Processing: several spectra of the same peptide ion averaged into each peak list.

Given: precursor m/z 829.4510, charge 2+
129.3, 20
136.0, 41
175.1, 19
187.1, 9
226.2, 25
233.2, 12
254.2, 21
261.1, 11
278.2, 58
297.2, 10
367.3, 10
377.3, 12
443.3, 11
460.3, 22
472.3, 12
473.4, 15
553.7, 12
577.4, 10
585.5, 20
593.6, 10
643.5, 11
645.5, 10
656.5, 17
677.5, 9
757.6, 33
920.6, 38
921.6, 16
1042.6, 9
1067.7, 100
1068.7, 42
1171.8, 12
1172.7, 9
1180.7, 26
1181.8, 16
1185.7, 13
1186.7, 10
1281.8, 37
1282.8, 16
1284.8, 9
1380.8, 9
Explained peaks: 175.1 (y1) | 261.1 (b2-NH3) | 278.2 (b2) | 377.3 (b3) | 460.3 (b4-H2O) | 585.5 (y5) | 656.5 (y6) | 757.6 (y7) | 920.6 (y8) | 921.6 (y8 isotope) | 1067.7 (y9) | 1068.7 (y9 isotope) | 1180.7 (y10) | 1181.8 (y10 isotope) | 1281.8 (y11) | 1282.8 (y11 isotope) | 1380.8 (y12)
Proposed sequence: YNVTIFYTAPTLVR - confident
Monoisotopic mass: 1656.8875 Da
Matched intensity: 61%

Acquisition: Sample from Zea mays. MS2 fragmentation method: HCD. The fragment scans are low resolution (about ±0.5 m/z).